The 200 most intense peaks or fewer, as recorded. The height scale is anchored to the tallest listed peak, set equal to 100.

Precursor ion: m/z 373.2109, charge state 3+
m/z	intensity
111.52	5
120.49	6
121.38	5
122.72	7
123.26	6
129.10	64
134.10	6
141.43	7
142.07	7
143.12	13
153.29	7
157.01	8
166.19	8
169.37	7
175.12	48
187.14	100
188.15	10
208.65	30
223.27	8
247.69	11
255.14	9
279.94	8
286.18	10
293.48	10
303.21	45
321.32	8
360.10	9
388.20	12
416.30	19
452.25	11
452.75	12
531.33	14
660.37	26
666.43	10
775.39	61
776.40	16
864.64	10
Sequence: TIKDEDIKR
How sure: 0.99
Alternatives: none
Modified residues: none; Molecular formula: C47H84N14O17; Precursor error: -2.7 ppm; Source protein: DUF445 domain-containing protein (Fjoh_1763, A5FJ25)
Ions assigned: y1 at 175.12, a2 at 187.14, a2+i at 188.15, y3²⁺ at 208.65, y2-NH3 at 286.18, y2 at 303.21, internal DED at 360.10, y6²⁺ at 388.20, y3 at 416.30, y7²⁺ at 452.25, y7²⁺+i at 452.75, y4 at 531.33, y5 at 660.37, y6 at 775.39, y6+i at 776.40

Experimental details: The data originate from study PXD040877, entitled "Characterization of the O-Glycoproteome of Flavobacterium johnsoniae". Origin (species): Flavobacterium johnsoniae UW101. Sample details: strain: UW101; extract: SDS-PAGE gel bands, trypsin digest. enzyme=trypsin. Spectra were acquired on Orbitrap Fusion Lumos.